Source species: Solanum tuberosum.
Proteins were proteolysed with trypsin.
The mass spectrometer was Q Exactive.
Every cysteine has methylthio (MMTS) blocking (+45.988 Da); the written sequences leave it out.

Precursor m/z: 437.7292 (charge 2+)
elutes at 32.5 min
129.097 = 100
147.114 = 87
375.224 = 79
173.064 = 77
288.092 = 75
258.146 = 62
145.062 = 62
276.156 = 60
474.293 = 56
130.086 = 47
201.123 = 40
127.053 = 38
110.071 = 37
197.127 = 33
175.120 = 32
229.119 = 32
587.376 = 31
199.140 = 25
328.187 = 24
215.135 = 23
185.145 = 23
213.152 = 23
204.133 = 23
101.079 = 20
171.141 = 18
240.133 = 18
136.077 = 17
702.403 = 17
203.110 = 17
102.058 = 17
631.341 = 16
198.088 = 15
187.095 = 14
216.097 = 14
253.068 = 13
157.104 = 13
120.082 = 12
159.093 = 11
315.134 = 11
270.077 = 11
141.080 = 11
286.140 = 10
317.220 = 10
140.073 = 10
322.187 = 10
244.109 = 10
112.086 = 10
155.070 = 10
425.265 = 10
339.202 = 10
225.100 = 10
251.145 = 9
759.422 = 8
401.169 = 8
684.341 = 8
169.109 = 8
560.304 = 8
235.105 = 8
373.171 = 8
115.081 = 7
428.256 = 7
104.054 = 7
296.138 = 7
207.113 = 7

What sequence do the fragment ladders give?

Neutral precursor mass: 873.444 Da, from m/z 437.7292 at charge 2+.

y ions read from the C-terminal end; the starting point is water plus a proton (19.018):
y1 147.114: +128.096 = K
y2 276.156: +129.042 = E
y3 375.224: +99.068 = V
y4 474.293: +99.069 = V
y5 587.376: +113.083 = L/I
y6 702.403: +115.027 = D
y7 759.422: +57.019 = G
Step from the last y ion to MH+: 115.03 = D

The peptide comes out as DGDLVVEK, calculated mass 873.444 Da. The masses do not tell L from I, so that choice is not read from the ladders.

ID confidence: 99%
Fragment ions: y1-NH3+ (130.086) | a2+ (145.062) | y1+ (147.114) | y2-H2O+ (258.146) | y2+ (276.156) | int(GDL) (286.140) | int(DLV) (328.187) | a4+ (373.171) | y3+ (375.224) | b4+ (401.169) | y4+ (474.293) | y5+ (587.376) | y6+ (702.403) | y7+ (759.422)